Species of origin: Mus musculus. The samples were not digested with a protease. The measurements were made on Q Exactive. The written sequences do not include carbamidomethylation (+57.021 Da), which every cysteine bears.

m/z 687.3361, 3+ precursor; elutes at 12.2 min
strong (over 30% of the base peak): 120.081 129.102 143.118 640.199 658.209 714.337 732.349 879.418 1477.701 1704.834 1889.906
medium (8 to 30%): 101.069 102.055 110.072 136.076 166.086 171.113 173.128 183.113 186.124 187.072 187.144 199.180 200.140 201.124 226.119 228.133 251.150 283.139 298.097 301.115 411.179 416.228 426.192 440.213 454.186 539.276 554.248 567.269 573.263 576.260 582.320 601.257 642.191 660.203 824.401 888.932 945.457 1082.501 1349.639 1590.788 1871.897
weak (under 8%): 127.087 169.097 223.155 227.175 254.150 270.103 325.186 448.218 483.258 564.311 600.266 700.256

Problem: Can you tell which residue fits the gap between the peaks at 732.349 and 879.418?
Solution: The residue matching the gap of 147.069 is phenylalanine (F), residue mass 147.068.

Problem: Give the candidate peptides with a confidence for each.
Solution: {"SLGPQVAEGENVFGVCHIF": 0.99}

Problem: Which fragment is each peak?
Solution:
y1 166.086
y3 416.228
y4 576.260
y6 732.349
y7 879.418
y7 2+ 440.213
b2 201.124
b5 483.258
b6 582.320
b11 1082.501
b2-H2O 183.113
b6-H2O 564.311
a2 173.128
internal GPQ 283.139
internal GEN 301.115
internal PQV 325.186
internal CHI 411.179
internal GVCH 454.186
immonium E 102.055
immonium H 110.072
immonium F 120.081

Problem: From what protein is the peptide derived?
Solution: Small ribosomal subunit protein uS11 (Rps14, P62264), residues 16 to 34.

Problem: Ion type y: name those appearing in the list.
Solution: y1, y3, y4, y6 and y7.